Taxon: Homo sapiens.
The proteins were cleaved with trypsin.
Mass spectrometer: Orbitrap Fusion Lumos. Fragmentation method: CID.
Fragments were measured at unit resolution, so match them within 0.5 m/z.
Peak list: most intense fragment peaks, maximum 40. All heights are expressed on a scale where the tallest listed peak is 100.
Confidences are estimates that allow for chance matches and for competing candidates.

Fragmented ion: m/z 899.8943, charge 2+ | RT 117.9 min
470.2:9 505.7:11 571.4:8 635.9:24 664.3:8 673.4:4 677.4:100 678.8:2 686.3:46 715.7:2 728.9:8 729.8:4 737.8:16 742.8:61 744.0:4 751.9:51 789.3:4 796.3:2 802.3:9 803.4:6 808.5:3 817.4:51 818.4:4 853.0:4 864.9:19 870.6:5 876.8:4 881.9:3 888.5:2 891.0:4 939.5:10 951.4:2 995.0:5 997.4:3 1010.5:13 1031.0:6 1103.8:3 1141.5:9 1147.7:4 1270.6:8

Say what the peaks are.
789.3	y6
997.4	y8 +HA
673.4	b4
802.3	b5 +E
939.5	b6 +H
470.2	b6^2
1010.5	b7 +A
505.7	b7^2
1141.5	b8 +M
1270.6	b9 +E
635.9	b9^2
686.3	b10^2 +T
751.9	b11^2 +M
817.4	b12^2 +M
677.4	b10-H2O^2
742.8	b11-H2O^2
891.0	precursor-H2O^2
803.4	b5 iso1

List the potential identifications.
- (+229.16)-PSQMEHAMETMMF, near certain

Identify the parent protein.
Protein S100-A10 (S100A10, P60903), residues 2 to 14.

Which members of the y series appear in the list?
y6 and y8.